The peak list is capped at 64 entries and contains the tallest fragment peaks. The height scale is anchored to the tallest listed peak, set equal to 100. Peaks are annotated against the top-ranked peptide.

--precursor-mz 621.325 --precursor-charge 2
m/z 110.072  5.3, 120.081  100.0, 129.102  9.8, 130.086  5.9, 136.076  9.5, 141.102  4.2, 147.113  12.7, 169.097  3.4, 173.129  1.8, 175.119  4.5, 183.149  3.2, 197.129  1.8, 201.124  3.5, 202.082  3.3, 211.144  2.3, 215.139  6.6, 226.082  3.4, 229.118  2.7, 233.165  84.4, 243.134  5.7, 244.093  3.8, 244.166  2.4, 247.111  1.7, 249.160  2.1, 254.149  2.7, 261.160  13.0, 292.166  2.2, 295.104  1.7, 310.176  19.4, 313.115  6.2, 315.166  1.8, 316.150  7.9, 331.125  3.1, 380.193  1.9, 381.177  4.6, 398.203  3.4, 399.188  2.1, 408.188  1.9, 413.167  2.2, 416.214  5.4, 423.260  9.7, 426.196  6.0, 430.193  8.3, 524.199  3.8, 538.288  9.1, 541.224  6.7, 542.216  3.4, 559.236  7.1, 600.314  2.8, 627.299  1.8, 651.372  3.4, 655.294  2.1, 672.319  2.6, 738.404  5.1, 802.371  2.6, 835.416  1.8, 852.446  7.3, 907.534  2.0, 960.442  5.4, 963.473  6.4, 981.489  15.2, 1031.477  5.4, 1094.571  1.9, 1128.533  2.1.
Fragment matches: 120.08 is imm F, 129.10 is y1-H2O, 130.09 is y1-NH3, 136.08 is imm Y, 147.11 is y1, 173.13 is internal SL-CO, 201.12 is internal SL, 202.08 is internal NS, 215.14 is internal IE-CO, 226.08 is internal EN-H2O, 229.12 is internal LD, 233.17 is a2, 243.13 is internal IE, 244.09 is internal EN, 261.16 is b2, 292.17 is y2-H2O, 310.18 is y2, 313.12 is internal ENS-H2O, 315.17 is internal NSL, 316.15 is internal SLD, 331.13 is internal ENS, 423.26 is y3, 430.19 is internal NSLD, 538.29 is y4, 651.37 is y5, 738.40 is y6, 835.42 is y7-NH3, 852.45 is y7, 963.47 is y8-H2O, 981.49 is y8, 1094.57 is y9
ID: FIENSLDIYK
How sure: 99%
Modified residues: none
Calculated monoisotopic mass: 1240.6340 Da
Explained intensity: 77%
Observed mass: 1240.635 Da
Order not fixed by the main ion series: none

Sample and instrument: Species listed for the study: Spodoptera frugiperda and Trichoplusia ni. Conditions of this sample: strain: Sf21; material: cells; extract: tryptic peptides, high pH reversed-phase prefractionated; method: MaxQuant Andromeda peak list, HCD FTMS. For digestion, trypsin was used. Note that fragments of known charge are reported as if singly charged.